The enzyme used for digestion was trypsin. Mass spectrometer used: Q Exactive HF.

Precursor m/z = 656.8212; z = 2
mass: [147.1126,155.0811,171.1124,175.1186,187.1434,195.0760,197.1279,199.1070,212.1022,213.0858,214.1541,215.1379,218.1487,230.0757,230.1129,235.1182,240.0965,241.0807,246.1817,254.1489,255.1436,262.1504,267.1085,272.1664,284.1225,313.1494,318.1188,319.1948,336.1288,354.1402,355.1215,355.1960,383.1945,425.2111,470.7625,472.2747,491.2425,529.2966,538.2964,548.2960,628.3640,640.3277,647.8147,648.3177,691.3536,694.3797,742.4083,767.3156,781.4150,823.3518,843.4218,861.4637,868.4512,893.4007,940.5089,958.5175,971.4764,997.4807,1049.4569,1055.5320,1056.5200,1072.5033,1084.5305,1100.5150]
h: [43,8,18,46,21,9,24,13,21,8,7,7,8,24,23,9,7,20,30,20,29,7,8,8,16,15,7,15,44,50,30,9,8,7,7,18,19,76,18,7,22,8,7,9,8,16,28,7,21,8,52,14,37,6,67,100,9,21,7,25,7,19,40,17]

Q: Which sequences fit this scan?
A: QEDPTNVGPEVK - 99%

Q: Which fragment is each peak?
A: y5 529.2966, y9 940.5089, y1 147.1126, b3-H2O 355.1215, y2 246.1817, y7 742.4083, y10 1055.5320, a2 230.1129, y6 628.3640, internal VGP 254.1489, b2-NH3 241.0807, y4 472.2747, internal GPE 284.1225, internal PTN 313.1494, prec-NH3++ 648.3177, internal VGPE 383.1945, b8-H2O 823.3518, b2-H2O 240.0965, b10-H2O 1049.4569, y9++ 470.7625, b7-NH3 767.3156, prec-H2O++ 647.8147

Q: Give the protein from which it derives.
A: Constitutive coactivator of peroxisome proliferator-activated receptor gamma (FAM120B, Q96EK7), residues 554 to 565.

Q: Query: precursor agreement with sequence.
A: The expected m/z is 656.8226, making the error -2.1 ppm.

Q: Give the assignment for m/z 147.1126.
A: At m/z 147.1126 the ion is y1, which denotes the last residue (K), charge 1+.

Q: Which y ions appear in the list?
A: y1, y2, y4, y5, y6, y7, y9 and y10.